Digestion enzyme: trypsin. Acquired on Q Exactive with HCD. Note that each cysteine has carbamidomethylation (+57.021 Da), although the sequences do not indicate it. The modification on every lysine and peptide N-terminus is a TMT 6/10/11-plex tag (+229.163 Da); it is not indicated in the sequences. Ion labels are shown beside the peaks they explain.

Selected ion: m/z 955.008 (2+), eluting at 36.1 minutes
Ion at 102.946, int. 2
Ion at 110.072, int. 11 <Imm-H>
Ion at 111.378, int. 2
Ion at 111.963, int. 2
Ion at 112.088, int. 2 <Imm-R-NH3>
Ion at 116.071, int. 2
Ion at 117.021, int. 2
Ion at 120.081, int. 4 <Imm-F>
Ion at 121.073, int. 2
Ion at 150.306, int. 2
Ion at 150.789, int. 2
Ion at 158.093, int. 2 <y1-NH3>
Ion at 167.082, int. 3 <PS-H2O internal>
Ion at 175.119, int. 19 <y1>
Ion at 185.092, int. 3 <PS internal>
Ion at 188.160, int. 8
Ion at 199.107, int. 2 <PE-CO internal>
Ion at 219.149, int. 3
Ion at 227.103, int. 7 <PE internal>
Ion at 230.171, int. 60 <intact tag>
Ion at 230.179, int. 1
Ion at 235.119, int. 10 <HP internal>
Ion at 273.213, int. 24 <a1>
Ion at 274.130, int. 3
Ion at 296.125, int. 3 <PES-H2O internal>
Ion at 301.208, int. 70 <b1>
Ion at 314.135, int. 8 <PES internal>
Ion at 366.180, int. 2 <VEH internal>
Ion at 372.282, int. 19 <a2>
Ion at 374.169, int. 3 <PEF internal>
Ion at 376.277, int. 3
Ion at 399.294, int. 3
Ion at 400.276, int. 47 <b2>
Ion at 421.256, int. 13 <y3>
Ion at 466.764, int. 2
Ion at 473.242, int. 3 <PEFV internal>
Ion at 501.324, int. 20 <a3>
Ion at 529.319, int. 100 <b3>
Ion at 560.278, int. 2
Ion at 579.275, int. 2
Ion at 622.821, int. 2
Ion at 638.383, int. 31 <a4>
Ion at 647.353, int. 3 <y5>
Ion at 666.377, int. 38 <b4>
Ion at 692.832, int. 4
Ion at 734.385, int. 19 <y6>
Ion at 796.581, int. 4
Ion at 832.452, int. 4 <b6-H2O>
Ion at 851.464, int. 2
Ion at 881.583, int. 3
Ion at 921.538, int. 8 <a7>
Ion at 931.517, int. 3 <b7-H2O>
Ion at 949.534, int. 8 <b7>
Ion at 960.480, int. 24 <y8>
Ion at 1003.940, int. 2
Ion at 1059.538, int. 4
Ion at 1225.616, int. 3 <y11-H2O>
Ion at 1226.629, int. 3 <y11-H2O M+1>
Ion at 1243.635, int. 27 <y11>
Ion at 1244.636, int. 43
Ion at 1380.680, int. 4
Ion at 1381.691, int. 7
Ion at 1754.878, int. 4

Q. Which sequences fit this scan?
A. AVEHPSVPESPEFVR, 0.99

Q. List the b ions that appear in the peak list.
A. b1, b2, b3, b4 and b7.

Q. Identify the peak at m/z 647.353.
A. The m/z 647.353 peak is y5, meaning the last 5 residues (PEFVR), charge 1+.

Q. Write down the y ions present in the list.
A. y1, y3, y5, y6, y8 and y11.